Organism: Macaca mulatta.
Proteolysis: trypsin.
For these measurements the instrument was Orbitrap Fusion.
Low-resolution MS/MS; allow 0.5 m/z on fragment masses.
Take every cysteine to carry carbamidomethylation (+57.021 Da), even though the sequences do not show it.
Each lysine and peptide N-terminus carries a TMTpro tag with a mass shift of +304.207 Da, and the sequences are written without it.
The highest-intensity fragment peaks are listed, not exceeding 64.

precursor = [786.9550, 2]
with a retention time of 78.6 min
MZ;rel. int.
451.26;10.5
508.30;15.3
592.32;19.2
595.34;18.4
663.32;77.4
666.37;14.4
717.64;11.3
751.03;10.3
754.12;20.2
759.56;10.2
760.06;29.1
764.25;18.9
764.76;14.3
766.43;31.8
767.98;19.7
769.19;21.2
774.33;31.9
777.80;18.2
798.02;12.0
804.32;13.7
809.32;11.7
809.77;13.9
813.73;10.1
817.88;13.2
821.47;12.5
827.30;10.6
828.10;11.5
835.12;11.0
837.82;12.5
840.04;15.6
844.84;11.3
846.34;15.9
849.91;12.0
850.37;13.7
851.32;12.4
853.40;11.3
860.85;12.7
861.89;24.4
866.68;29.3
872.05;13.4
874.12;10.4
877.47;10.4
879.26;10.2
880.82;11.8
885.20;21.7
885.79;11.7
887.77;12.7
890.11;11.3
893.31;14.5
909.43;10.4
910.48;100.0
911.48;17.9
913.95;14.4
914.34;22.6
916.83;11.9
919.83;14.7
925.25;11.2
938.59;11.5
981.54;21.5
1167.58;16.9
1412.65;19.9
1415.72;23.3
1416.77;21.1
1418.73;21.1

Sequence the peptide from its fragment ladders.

The precursor ion at m/z 786.9550 carries charge 2+, so its neutral mass is 1571.895 Da.

From a start of water plus a proton (19.018), the y ions read from the C-terminal end:
y1 451.26: +432.24 = K(+304.21)
y2 508.30: +57.04 = G
y3 595.34: +87.04 = S
y4 666.37: +71.03 = A
y6 910.48: +244.11 = a gap that may be D + E, or F + P, or L/I + M, or M(+15.99) + P (this step gives no order)
y7 981.54: +71.06 = A
y8 1167.58: +186.04 = W
From the last y ion to the intact peptide (MH+): 405.32 = T with the terminal +304.21

b series from the N-terminal end, starting value H+ (1.007):
b2 592.32: +591.31 = a gap that may be M + R, or T + W, after taking off the terminal +304.21 (this step gives no order)
b3 663.32: +71.00 = A

These singly charged ions give only part of the sequence: TWA{244.11}ASGK.

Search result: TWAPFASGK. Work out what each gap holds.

PF accounts for the 244.11 gap (calc. 244.121).
Total: 1571.896 Da calculated, 1571.895 Da from the precursor.

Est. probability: 0.99
Fragment ions: 451.26 is y1, 508.30 is y2, 592.32 is b2, 595.34 is y3, 663.32 is b3, 666.37 is y4, 777.80 is parent-18^2+, 910.48 is y6, 911.48 is y6 isotope, 981.54 is y7, 1167.58 is y8